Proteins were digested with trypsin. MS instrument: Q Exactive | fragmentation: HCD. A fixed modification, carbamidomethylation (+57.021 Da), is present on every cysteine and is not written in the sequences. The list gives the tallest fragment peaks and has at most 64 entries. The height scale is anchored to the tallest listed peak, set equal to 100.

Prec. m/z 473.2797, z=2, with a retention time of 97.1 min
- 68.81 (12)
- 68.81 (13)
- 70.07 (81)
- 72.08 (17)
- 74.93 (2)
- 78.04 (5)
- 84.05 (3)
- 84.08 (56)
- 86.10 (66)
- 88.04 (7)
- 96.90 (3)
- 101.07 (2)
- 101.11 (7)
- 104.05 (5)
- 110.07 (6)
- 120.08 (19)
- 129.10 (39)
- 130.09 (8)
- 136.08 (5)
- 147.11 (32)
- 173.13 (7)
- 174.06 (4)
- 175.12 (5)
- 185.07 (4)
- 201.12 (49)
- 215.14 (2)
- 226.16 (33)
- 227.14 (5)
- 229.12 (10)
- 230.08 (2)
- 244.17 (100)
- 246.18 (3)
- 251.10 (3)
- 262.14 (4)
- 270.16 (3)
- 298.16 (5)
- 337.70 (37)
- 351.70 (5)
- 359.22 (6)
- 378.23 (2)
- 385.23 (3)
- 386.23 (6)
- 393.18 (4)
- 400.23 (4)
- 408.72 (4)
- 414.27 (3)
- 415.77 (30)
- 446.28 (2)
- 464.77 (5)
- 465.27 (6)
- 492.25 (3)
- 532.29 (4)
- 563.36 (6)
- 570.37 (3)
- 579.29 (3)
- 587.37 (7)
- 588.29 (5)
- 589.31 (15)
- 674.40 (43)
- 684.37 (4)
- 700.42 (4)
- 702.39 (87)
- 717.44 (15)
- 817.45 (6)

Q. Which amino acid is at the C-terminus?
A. Lysine, i.e. K.

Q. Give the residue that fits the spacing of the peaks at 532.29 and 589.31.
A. The peaks are 57.02 apart, matching glycine (G) with residue mass 57.02.

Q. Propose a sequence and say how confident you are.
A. DLFRGLPK - 99%

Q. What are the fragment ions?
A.
- y2+, 244.17
- b6+, 702.39
- P immonium, 70.07
- L/I immonium, 86.10
- K-NH3 immonium, 84.08
- a2+, 201.12
- a6+, 674.40
- y1-H2O+, 129.10
- y2-H2O+, 226.16
- y1+, 147.11
- y7++, 415.77
- F immonium, 120.08
- y6+, 717.44
- b5+, 589.31
- b2+, 229.12
- y1-NH3+, 130.09
- K immonium, 101.11
- a1+, 88.04
- y6++, 359.22
- b6++, 351.70
- precursor-NH3++, 464.77
- y2-NH3+, 227.14
- b7++, 400.23
- b4+, 532.29
- y6-NH3+, 700.42
- y5+, 570.37
- y4+, 414.27

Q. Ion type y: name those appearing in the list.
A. y1, y2, y4, y5, y6 and y7.

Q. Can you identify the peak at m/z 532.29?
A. The peak at m/z 532.29 is the ion b4+, which here means the first 4 residues (DLFR), charge 1+.